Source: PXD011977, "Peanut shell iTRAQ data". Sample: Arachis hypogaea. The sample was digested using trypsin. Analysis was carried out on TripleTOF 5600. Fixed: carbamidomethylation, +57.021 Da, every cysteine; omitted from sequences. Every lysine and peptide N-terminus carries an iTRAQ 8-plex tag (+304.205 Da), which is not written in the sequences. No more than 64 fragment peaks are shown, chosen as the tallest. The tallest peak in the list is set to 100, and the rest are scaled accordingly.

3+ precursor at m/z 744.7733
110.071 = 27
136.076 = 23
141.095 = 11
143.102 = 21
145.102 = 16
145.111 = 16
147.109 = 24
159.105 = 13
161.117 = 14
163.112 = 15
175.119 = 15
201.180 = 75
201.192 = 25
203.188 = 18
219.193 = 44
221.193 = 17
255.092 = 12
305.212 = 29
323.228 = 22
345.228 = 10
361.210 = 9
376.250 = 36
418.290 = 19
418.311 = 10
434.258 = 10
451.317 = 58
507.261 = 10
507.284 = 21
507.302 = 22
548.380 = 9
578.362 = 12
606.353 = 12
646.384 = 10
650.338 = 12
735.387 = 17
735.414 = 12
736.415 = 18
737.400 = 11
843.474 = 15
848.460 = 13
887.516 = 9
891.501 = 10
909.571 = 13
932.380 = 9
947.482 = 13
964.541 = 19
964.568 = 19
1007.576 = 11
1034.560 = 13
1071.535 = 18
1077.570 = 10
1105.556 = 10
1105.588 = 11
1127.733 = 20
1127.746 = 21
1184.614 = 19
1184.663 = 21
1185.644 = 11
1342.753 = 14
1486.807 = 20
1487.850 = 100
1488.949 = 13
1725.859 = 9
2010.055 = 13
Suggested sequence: AMVELEGAPFKK
Match probability: 0.80
Runners-up: none found
Ion assignments:
m/z 451.317: y1
m/z 376.250: b1
m/z 305.212: intact tag
m/z 1127.746: y4
m/z 507.284: b2
m/z 1184.614: b9-H2O
m/z 1034.560: b7
m/z 578.362: a3
m/z 606.353: b3
m/z 735.414: b4
m/z 1105.588: b8
m/z 891.501: b11++